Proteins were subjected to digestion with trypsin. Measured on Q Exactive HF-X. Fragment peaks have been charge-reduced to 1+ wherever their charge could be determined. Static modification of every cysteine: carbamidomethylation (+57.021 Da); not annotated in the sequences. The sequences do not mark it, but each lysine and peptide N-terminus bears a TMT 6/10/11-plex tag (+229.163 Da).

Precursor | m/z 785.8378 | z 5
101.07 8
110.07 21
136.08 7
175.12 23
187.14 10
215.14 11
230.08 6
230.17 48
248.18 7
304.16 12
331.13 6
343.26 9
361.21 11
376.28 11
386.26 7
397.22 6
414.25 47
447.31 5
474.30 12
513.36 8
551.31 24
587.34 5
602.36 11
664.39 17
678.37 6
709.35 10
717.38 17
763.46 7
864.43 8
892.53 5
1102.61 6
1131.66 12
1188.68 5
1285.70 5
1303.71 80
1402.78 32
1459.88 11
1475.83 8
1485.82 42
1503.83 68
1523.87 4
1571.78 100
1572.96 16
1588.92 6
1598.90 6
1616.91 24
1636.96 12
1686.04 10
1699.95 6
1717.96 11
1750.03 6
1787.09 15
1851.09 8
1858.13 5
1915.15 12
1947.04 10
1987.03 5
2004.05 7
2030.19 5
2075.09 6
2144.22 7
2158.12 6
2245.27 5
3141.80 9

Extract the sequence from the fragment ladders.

Precursor record: m/z 785.8378 | charge 5+ | neutral mass 3924.153 Da.

y ions, from the C-terminus, starting at water plus a proton (19.018):
y1 175.12: +156.10 = R
y 414.25: +239.13 = an open gap
y 551.31: +137.06 = H
y 664.39: +113.08 = L/I
y 763.46: +99.07 = V
y 1523.87: +760.41 = an open gap
y 1636.96: +113.09 = L/I
y 1750.03: +113.07 = L/I
y 1851.09: +101.06 = T
Subtract the last y ion from the whole peptide (MH+): 2074.07 = an open gap

b ladder, read from the N-terminal end, beginning with a proton (1.007):
b1 361.21: +360.20 = M with the terminal +229.16
b2 474.30: +113.09 = L/I
b3 602.36: +128.06 = Q
b4 717.38: +115.02 = D
b6 1131.66: +414.28 = maybe G + K(+229.16); order not shown
b7 1188.68: +57.02 = G
b8 1303.71: +115.03 = D
b9 1402.78: +99.07 = V
b10 1503.83: +101.05 = T
b11 1616.91: +113.08 = L/I
b12 1717.96: +101.05 = T
b14 1947.04: +229.08 = maybe D + N; order not shown
b15 2004.05: +57.01 = G
b16 2075.09: +71.04 = A

Putting the steps together: MLQD[414.28]GDVTLT[229.08]GATLL[760.41]VLH[239.13]R. This is not a full sequence. Any L could be I.

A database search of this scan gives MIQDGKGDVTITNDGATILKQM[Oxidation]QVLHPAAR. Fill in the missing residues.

- GK[TMT6plex]: calculated 414.279, observed 414.28
- ND: calculated 229.070, observed 229.08
- K[TMT6plex]QM[Oxidation]Q: calculated 760.410, observed 760.41
- PAA: calculated 239.127, observed 239.13
Peptide mass: 3924.153 Da (calculated).

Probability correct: 0.99
Labelled peaks: y_1 = 175.12, y_4 = 414.25, y_5 = 551.31, y_6 = 664.39, y_7 = 763.46, y_11 = 1523.87, y_12 = 1636.96, y_13 = 1750.03, y_14 = 1851.09, b_1 = 361.21, b_2 = 474.30, b_3 = 602.36, b_4 = 717.38, b_6 = 1131.66, b_7 = 1188.68, b_8 = 1303.71, b_9 = 1402.78, b_10 = 1503.83, b_11 = 1616.91, b_12 = 1717.96, b_14 = 1947.04, b_15 = 2004.05, b_16 = 2075.09, y_4-NH3 = 397.22, y_10-CH4SO = 1102.61, y_11-CH4SO = 1459.88, y_12-CH4SO = 1572.96, y_13-CH4SO = 1686.04, y_14-CH4SO = 1787.09, y_15-CH4SO = 1858.13, y_16-CH4SO = 1915.15, y_17-CH4SO = 2030.19, y_18-CH4SO = 2144.22, y_19-CH4SO = 2245.27, b_8-H2O = 1285.70, b_10-H2O = 1485.82, b_11-H2O = 1598.90, b_12-H2O = 1699.95, b_15-NH3 = 1987.03, b_17-H2O = 2158.12, a_10 = 1475.83, a_11 = 1588.92, internal TI-CO = 187.14, internal TI = 215.14, internal ND = 230.08, internal TND = 331.13, internal DGKG = 587.34, Q immonium = 101.07, H immonium = 110.07, cleaved tag = 230.17